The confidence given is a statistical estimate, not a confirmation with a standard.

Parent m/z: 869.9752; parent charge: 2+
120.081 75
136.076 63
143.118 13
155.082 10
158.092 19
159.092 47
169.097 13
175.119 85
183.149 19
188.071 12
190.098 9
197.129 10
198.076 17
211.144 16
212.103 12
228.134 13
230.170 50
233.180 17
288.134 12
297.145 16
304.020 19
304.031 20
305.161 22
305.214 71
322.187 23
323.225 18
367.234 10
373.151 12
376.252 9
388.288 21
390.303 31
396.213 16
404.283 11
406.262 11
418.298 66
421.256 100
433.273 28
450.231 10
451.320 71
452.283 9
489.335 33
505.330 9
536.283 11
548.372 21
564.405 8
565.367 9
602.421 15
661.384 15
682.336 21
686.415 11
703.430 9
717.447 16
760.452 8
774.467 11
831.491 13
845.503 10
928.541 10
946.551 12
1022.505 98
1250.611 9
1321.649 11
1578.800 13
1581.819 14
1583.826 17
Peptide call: [TMTpro]-LALDGATWADVFR, 0.99
PTMs: a TMTpro tag on the N-terminus; Chemical formula: C74[13C]7H124N18[15N]2O22; Precursor error: -0.9 ppm; Observed mass: 1737.936 Da; Residues whose order the peaks leave open: W8-A9
Identified fragments: 120.08 Imm-F, 158.09 y1-NH3+, 159.09 Imm-W, 175.12 y1+, 288.13 internal TW, 305.16 y2-NH3+, 305.21 intact tag, 322.19 y2+, 373.15 internal WAD, 390.30 a1+, 418.30 b1+, 421.26 y3+, 489.34 b2+, 536.28 y4+, 602.42 b3+, 717.45 b4+, 774.47 b5+, 845.50 b6+, 928.54 b7-H2O+, 946.55 b7+, 1022.51 y9+, 1250.61 y11+, 1321.65 y12+

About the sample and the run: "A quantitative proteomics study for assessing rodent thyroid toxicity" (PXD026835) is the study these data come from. The sample was sourced from Rattus norvegicus. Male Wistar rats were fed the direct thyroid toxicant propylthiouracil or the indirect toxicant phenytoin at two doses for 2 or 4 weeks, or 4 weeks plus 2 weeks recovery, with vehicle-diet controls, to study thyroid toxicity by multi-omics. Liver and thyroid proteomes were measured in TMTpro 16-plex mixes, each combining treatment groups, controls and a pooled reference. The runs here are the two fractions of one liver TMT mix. Experimental condition: strain: Wistar (RjHan:WI), male; material: liver; fraction: 1. Protease used: trypsin. Setup: Q Exactive HF, HCD.